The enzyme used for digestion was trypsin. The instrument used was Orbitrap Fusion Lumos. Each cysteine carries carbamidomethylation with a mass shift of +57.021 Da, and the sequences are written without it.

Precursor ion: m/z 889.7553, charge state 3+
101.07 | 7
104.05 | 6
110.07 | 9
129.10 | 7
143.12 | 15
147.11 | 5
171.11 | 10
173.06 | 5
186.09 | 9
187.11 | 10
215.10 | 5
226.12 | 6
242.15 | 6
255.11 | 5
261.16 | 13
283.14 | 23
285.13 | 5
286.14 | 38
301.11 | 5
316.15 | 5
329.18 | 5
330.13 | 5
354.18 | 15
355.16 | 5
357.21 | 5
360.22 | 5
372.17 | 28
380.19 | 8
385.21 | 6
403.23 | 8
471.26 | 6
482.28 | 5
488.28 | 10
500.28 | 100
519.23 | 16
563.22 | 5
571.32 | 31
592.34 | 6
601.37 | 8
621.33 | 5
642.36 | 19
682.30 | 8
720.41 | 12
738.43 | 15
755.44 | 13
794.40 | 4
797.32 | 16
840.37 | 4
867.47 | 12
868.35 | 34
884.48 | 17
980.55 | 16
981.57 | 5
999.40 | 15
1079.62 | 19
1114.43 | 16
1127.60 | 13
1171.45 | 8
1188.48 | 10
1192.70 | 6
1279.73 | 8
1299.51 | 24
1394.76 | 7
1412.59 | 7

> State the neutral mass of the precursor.
From (m/z − 1.00728) × 3 we get 2666.244 Da.

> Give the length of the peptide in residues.
Peptide length = 25 residues.

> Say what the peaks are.
147.11 y1, 403.23 y4, 500.28 y5, 571.32 y6, 642.36 y7, 755.44 y8, 884.48 y9, 1127.60 y12, 372.17 b3, 519.23 b4, 682.30 b5, 797.32 b6, 868.35 b7, 999.40 b8, 1114.43 b9, 1171.45 b10, 1299.51 b11, 1412.59 b12, 129.10 y1-18, 329.18 y3-17, 840.37 a7, 173.06 int DG, 186.09 int GQ, 187.11 int SV, 226.12 int APG, 242.15 int QI, 283.14 int PGQ, 285.13 int FH, 301.11 int DGQ, 316.15 int SVE, 354.18 int APGQ, 385.21 int ELAA, 563.22 int HFYD, 101.07 immonium Q, 104.05 immonium M, 110.07 immonium H

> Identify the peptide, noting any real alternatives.
SFHFYDAMDGQIQGSVELAAPGQAK [firm, 99%]

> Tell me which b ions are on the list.
b3, b4, b5, b6, b7, b8, b9, b10, b11 and b12.

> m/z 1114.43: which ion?
The signal at m/z 1114.43 corresponds to b9, namely the first 9 residues (SFHFYDAMD), charge 1+.